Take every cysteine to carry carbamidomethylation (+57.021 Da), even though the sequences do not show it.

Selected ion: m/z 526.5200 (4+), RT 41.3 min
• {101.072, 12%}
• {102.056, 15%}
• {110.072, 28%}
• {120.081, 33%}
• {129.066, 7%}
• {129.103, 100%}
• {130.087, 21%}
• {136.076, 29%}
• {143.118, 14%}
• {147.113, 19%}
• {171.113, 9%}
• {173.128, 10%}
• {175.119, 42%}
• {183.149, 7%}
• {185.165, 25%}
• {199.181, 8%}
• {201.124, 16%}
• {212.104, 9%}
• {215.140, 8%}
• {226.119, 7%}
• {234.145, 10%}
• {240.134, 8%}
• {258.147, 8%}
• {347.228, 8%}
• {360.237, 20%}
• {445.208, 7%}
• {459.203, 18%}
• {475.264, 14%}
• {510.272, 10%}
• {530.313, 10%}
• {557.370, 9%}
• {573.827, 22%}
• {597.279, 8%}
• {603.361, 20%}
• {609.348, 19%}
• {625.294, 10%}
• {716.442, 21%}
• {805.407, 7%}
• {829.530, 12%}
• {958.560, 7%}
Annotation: 101.072 -> Imm-Q; 102.056 -> Imm-E; 175.119 -> y1; 240.134 -> int VAS-18; 258.147 -> int VAS; 360.237 -> y3; 475.264 -> y4; 530.313 -> y9(2+); 573.827 -> y10(2+); 603.361 -> y5; 609.348 -> y11(2+); 716.442 -> y6; 829.530 -> y7
Call: DGTQQEGAVASTELLKDGKR, high
PTMs: none | Formula: C86H147N27O34 | Bond coverage: 9 of 19 | Observed mass: 2102.051 Da | Order taken from the database: D1-V9, T12-E13, G18-K19

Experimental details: Sample species: Homo sapiens. Conditions of this sample: material: primary fibroblasts; treatment: untreated control; extract: cytoplasmic fraction; method: LC-MS/MS data-dependent, Q Exactive, label-free. Proteolysis: trypsin. The fragmentation method was HCD.